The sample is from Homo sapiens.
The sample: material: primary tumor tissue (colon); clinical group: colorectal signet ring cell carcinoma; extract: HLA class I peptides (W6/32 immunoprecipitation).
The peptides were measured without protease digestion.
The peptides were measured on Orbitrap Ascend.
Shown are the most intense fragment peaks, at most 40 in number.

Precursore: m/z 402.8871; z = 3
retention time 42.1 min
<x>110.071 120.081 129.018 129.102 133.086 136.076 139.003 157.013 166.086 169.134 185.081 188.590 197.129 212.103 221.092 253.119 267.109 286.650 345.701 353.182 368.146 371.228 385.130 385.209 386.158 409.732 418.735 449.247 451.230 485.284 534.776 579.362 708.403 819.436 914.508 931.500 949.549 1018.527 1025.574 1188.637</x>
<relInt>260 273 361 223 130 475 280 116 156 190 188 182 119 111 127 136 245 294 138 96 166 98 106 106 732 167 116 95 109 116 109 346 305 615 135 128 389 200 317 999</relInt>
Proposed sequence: QELQEIRKY
Confidence in the match: 0.99
Chemical formula: C53H87N15O17
Calculated monoisotopic mass: 1205.6404 Da
Intensity explained: 32%
Source protein: Dual serine/threonine and tyrosine protein kinase (DSTYK, Q6XUX3)
Order not shown by the fragments: Q1-E2, I6-R7
Marked peaks: immonium Y = 136.076, y5-H2O 2+ = 345.701, b3-H2O = 353.182, y6-H2O 2+ = 409.732, y6 2+ = 418.735, b7 2+ = 449.247, y4 = 579.362, y5 = 708.403, y6-NH3 = 819.436, y7 = 949.549, b8 = 1025.574